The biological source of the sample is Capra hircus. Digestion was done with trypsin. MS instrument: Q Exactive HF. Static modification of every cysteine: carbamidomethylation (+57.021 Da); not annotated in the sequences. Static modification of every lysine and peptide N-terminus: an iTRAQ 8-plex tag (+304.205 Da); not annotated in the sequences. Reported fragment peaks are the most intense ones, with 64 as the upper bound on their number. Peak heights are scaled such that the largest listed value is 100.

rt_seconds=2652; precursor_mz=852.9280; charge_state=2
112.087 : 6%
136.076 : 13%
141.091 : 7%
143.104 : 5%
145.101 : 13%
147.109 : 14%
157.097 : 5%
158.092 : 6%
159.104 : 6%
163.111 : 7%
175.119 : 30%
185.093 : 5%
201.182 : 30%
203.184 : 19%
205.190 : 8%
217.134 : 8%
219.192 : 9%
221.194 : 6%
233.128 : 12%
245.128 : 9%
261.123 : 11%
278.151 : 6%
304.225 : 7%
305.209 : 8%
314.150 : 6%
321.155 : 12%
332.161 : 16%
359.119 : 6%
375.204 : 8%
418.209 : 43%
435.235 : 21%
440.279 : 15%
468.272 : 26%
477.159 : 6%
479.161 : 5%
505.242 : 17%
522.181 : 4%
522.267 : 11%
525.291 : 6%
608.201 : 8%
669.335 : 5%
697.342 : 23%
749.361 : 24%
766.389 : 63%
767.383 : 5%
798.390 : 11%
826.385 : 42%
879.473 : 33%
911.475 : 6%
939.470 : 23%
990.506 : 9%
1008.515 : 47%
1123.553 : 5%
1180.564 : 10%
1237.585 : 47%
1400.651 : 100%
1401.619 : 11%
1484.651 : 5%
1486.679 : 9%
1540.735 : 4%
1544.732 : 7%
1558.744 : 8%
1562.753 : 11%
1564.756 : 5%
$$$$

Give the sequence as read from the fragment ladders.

The uncharged mass of the precursor at m/z 852.9280 (2+) is 1703.841 Da.

In the y series, reading runs from the C-terminus and begins at water plus a proton (19.018):
y1 175.119: +156.101 = R
y3 435.235: +260.116 = a gap that could be L/I + M(+15.99), or P + Y
y4 522.267: +87.032 = S
y5 669.335: +147.068 = F
y6 766.389: +97.054 = P
y7 879.473: +113.084 = L/I
y8 1008.515: +129.042 = E
y10 1180.564: +172.049 = a gap that could be D + G
y11 1237.585: +57.021 = G
Difference between MH+ and the last y ion: 467.26 = Y with the terminal +304.21

b series read N-terminus first; origin at a proton (1.007):
b1 468.272: +467.265 = Y with the terminal +304.21
b(n) 697.342: +229.070 = a gap that could be D + N
b(n) 826.385: +129.043 = E
b(n) 939.470: +113.085 = L/I

Sequence with mass gaps: YG<172.049>ELPFS<260.116>R. Read L as L or I.

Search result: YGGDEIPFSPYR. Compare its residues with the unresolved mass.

GD weighs 172.048, for the gap of 172.049.
PY weighs 260.116, for the gap of 260.116.
The whole peptide comes to 1703.846 Da, against 1703.841 measured.

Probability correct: 99%
Labelled peaks: 175.119 (y1), 435.235 (y3), 522.267 (y4), 669.335 (y5), 766.389 (y6), 879.473 (y7), 1008.515 (y8), 1180.564 (y10), 1237.585 (y11), 468.272 (b1), 697.342 (b4), 826.385 (b5), 939.470 (b6), 158.092 (y1-NH3), 321.155 (y2-NH3), 418.209 (y3-NH3), 505.242 (y4-NH3), 749.361 (y6-NH3), 990.506 (y8-H2O), 440.279 (a1), 798.390 (a5), 911.475 (a6), 157.097 (int. SP-CO), 185.093 (int. SP), 217.134 (int. PF-CO), 233.128 (int. PY-CO), 245.128 (int. PF), 261.123 (int. PY), 314.150 (int. PFS-H2O), 332.161 (int. PFS), 359.119 (int. GGDE), 112.087 (imm. R-NH3), 136.076 (imm. Y)